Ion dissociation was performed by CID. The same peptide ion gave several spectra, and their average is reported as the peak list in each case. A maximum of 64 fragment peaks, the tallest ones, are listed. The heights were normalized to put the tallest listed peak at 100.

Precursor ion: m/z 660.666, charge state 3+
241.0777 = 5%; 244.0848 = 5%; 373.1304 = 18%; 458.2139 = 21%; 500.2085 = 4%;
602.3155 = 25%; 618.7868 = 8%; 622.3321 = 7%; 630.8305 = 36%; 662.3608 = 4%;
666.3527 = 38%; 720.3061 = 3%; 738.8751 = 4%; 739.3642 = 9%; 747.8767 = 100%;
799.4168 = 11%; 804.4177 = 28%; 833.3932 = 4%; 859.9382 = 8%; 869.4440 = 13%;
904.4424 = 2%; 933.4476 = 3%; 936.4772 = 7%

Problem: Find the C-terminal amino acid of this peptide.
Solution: Lysine, written K.

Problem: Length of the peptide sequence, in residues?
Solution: The peptide is 19 residues long.

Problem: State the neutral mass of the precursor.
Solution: By the relation M = (m/z − 1.00728) × 3, M is 1978.976 Da.

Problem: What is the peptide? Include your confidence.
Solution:
- GGEEIYAGPLGHHSSDLIK - very strong, 99%

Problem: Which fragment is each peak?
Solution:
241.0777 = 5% [none]; 244.0848 = 5% [b3]; 373.1304 = 18% [b4]; 458.2139 = 21% [none]; 500.2085 = 4% [none];
602.3155 = 25% [y11^2+]; 618.7868 = 8% [none]; 622.3321 = 7% [none]; 630.8305 = 36% [y12^2+]; 662.3608 = 4% [y6];
666.3527 = 38% [y13^2+]; 720.3061 = 3% [b7]; 738.8751 = 4% [y14-H2O^2+]; 739.3642 = 9% [y14-NH3^2+]; 747.8767 = 100% [y14^2+];
799.4168 = 11% [y7]; 804.4177 = 28% [y15^2+]; 833.3932 = 4% [none]; 859.9382 = 8% [y16-H2O^2+]; 869.4440 = 13% [none];
904.4424 = 2% [none]; 933.4476 = 3% [y17^2+]; 936.4772 = 7% [y8]

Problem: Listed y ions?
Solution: y6, y7, y8, y11, y12, y13, y14, y15 and y17.

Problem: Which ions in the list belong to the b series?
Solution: b3, b4 and b7.

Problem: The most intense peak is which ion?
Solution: m/z 747.8767 is y14^2+: the last 14 residues (YAGPLGHHSSDLIK), charge 2+.